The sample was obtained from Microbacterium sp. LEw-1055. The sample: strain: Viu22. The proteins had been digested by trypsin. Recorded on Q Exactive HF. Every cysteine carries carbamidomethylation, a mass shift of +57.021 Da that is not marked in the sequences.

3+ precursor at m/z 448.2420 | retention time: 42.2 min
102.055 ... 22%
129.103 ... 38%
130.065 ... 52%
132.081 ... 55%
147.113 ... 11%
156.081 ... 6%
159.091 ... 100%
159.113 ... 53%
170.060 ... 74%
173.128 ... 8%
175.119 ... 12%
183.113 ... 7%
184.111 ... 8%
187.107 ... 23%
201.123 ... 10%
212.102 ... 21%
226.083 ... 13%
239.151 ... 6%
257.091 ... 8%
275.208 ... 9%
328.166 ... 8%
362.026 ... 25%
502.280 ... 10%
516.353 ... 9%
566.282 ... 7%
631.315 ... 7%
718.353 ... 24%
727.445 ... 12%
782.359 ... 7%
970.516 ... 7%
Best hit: WSVENPNLQKK
P(correct): 99%
PTMs: none
Chemical formula: C60H95N17O18
Error: +0.1 ppm
Matched intensity: 31%
Cleavages seen: 4 of 10
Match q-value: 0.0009
Residues the ladder does not order: W1-N5, P6-N7, L8-Q9
Matched peaks: imm(E) (102.055); y(1)-H2O (129.103); y(1) (147.113); imm(W) (159.091); y(2) (275.208); y(4) (516.353); y(6) (727.445)